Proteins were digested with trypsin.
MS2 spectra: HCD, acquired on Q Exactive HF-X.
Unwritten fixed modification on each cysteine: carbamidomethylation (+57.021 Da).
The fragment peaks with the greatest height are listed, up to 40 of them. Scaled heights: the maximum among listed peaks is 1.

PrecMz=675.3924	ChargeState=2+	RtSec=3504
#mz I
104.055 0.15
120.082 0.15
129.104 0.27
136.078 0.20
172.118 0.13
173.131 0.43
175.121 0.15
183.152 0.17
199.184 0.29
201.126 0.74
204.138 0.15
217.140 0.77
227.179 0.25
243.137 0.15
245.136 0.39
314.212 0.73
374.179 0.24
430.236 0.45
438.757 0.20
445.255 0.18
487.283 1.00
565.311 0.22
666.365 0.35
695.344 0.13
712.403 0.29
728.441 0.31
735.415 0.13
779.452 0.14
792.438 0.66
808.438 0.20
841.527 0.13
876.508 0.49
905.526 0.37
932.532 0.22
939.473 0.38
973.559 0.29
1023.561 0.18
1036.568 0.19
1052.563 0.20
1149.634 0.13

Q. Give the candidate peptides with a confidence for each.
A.
- SILMLGGIGTM[Oxidation]LK, 99%

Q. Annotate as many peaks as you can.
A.
- b2, 201.126
- b3, 314.212
- y8, 792.438
- a2, 173.131
- y9, 905.526
- y8-CH4SO, 728.441
- y1-H2O, 129.104
- y5, 565.311
- y10, 1036.568
- b4, 445.255
- immonium M, 104.055
- y9-CH4SO, 841.527
- y7, 735.415

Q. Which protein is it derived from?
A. Putative NAD-disulfide oxidoreductase (BTBSAS_220014, A0A2X0S4Y5, Brochothrix thermosphacta), residues 380 to 392; number of other genes with the same peptide: 1.